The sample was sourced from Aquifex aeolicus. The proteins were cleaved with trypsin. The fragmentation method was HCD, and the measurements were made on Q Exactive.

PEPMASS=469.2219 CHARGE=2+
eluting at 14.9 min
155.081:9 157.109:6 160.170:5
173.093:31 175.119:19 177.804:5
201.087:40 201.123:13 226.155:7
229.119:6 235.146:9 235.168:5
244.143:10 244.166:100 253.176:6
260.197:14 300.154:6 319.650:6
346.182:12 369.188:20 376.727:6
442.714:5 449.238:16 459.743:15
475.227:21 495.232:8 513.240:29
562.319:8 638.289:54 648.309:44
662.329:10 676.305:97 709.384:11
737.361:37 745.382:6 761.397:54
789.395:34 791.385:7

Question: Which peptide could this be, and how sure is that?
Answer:
  AEVYENGR [0.99]

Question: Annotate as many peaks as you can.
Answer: y1-H2O 157.109 | a2 173.093 | y1 175.119 | b2 201.087 | b3 300.154 | y5^2+ 319.650 | y3 346.182 | y6^2+ 369.188 | y4 475.227 | y5 638.289 | y6 737.361

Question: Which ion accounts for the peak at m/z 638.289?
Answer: The peak at m/z 638.289 is the ion y5, which here means the last 5 residues (YENGR), charge 1+.

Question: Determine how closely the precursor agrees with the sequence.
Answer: Using the theoretical m/z of 469.2223, one obtains an error of -0.9 ppm.

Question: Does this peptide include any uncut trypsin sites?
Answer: The peptide contains none.